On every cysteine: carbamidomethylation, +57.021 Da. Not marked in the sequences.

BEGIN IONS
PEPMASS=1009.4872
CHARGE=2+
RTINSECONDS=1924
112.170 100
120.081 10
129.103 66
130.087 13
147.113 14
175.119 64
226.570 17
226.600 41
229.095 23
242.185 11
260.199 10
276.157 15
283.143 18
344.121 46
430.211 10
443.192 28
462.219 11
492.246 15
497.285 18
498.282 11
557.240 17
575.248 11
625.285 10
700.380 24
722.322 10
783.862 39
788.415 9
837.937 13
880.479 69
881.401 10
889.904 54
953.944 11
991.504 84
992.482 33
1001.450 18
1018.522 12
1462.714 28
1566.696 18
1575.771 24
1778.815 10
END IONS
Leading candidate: NNDVISEEVTERDEGALK
Match confidence: high, 90%
Precursor error: -0.1 ppm
Cleavages seen: 7 of 17
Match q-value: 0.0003
Observed mass: 2016.960 Da
Fragment annotation: y1-18 129.103; b3 344.121; y13 1462.714; b4 443.192; b2 229.095; y1 147.113; y15(2+) 837.937; y1-17 130.087; y9 1018.522; y2 260.199

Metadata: Sample origin: Arabidopsis thaliana. The digestion used trypsin. Instrument: Orbitrap Exploris 240 (fragmentation by HCD).